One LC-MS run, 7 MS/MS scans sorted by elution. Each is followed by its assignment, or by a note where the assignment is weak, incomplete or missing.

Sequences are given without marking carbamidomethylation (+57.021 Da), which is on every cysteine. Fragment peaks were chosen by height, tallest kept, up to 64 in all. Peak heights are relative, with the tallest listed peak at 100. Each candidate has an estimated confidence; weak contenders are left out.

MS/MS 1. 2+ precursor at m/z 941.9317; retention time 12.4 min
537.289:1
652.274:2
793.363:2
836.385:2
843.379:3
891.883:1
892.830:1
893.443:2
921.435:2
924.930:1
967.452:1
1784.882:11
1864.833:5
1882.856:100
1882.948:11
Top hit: TPASKS[+79.9663]PSEGQTATTSPR - very low; T[+79.9663]PASKSPSEGQTATTSPR - very low; TPAS[+79.9663]KSPSEGQTATTSPR - very low
Peak labels for the leading candidate:
| m/z | ion |
|---|---|
| 1882.856 | precursor |
| 652.274 | b6 |

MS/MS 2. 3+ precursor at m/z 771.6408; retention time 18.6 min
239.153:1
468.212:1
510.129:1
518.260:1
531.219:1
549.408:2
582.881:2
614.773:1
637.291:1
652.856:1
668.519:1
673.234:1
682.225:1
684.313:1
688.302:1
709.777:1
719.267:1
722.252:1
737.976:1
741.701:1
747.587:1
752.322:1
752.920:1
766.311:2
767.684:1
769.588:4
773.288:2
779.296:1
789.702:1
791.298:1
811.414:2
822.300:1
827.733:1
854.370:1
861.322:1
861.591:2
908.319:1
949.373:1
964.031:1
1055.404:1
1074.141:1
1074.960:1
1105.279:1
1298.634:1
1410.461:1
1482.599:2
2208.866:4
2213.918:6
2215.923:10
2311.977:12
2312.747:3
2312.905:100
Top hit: RGFEGS[+79.9663]CSQKES[+79.9663]EEGNPVR - very low; RGFEGSCS[+79.9663]QKES[+79.9663]EEGNPVR - very low
Peak labels for the leading candidate:
| m/z | ion |
|---|---|
| 2312.905 | precursor |
| 949.373 | y8-H2O |

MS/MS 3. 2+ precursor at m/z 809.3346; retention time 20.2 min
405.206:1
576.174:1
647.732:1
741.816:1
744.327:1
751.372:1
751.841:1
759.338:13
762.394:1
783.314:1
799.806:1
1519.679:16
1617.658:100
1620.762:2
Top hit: RSSENLS[+79.9663]LDDCNK - very low; RSS[+79.9663]ENLSLDDCNK - very low; RS[+79.9663]SENLSLDDCNK - very low
Peak labels for the leading candidate:
| m/z | ion |
|---|---|
| 1617.658 | precursor |

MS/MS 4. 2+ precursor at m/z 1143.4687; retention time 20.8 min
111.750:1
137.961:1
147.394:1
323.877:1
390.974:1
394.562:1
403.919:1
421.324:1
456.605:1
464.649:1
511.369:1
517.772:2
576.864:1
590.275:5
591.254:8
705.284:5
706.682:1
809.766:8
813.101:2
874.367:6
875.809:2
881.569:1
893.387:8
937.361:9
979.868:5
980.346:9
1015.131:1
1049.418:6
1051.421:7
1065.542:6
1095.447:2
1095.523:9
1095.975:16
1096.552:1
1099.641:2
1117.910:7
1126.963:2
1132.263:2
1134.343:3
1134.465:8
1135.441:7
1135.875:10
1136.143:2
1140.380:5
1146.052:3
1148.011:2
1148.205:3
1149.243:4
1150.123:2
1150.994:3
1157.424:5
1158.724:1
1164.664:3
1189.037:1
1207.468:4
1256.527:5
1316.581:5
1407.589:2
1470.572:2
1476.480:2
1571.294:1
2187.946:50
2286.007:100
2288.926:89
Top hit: SPMSTNSSVHTGS[+79.9663]DVEQDAEK - moderate; SPMSTNSSVHT[+79.9663]GSDVEQDAEK - very low
Organism: Homo sapiens
Peak labels for the leading candidate:
| m/z | ion |
|---|---|
| 1134.465 | precursor-H2O(2+) |
| 893.387 | y17-H3PO4(2+) |
| 1051.421 | y19(2+) |
| 874.367 | b9-NH3 |
| 590.275 | y5 |
| 1157.424 | y10 |
| 705.284 | b7 |

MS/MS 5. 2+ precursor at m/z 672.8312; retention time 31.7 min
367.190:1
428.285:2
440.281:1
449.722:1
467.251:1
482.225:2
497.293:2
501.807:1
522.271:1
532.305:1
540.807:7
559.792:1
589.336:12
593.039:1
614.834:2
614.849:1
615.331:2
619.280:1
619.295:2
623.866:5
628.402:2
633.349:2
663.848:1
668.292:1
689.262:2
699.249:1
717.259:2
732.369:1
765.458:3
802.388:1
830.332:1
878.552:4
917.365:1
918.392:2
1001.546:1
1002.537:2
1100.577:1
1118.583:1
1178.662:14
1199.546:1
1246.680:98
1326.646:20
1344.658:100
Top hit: S[+79.9663]PSDLHISPLAK - high
Calculated monoisotopic mass: 1343.6486 Da; Bond coverage: 8 of 11; Organism: Homo sapiens
Peak labels:
| m/z | ion |
|---|---|
| 1344.658 | precursor |
| 589.336 | y11(2+) |
| 540.807 | y10(2+) |
| 878.552 | y8 |
| 765.458 | y7 |
| 628.402 | y6 |
| 497.293 | y9(2+) |
| 482.225 | b5-H3PO4 |
| 428.285 | y4 |
| 717.259 | b6 |
| 689.262 | a6 |
| 619.280 | b6-H3PO4 |
| 917.365 | b8 |
| 699.249 | b6-H2O |
| 732.369 | b7-H3PO4 |
| 830.332 | b7 |
| 1100.577 | b11-H3PO4 |

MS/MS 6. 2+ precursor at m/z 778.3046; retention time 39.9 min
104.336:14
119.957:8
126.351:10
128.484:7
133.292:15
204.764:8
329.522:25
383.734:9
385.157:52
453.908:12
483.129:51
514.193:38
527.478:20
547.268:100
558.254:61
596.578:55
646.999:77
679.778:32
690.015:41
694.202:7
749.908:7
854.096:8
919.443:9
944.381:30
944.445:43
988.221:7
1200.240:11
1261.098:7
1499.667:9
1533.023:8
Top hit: S[+79.9663]WEEPNWMGSPR - high
Calculated monoisotopic mass: 1554.5963 Da; Bond coverage: 3 of 11; Organism: Homo sapiens
Peak labels:
| m/z | ion |
|---|---|
| 547.268 | y5 |
| 385.157 | b3-H3PO4 |
| 483.129 | b3 |
| 944.445 | y8 |
| 514.193 | b4-H3PO4 |

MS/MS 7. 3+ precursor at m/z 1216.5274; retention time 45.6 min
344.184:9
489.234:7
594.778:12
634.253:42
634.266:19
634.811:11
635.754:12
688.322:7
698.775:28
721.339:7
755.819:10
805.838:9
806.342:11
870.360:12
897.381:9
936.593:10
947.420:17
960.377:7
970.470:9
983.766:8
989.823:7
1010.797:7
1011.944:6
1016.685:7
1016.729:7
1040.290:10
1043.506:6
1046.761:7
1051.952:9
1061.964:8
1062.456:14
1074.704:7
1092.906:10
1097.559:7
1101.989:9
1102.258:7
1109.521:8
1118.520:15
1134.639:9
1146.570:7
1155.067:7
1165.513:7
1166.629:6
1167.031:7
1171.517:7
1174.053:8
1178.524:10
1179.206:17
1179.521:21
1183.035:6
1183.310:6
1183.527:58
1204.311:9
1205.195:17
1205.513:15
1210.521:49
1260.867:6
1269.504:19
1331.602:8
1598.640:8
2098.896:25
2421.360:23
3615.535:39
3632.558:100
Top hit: LIPLDEECSM[+15.9949]DETPYVETLEPGGSGGS[+79.9663]PDGAGGSK - low; LIPLDEECSM[+15.9949]DETPYVETLEPGGS[+79.9663]GGSPDGAGGSK - very low
Peak labels for the leading candidate:
| m/z | ion |
|---|---|
| 1210.521 | precursor-H2O(3+) |
| 634.253 | y15(2+) |
| 698.775 | y16(2+) |
| 2098.896 | y22 |
| 870.360 | y19(2+) |
| 806.342 | y18(2+)+i |
| 970.470 | b8 |
| 805.838 | y18(2+) |
| 344.184 | internal ETL |
| 489.234 | internal PYVE |
| 688.322 | y8 |

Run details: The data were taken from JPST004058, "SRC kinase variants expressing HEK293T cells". The sample analysed here came from Homo sapiens. enzyme=trypsin.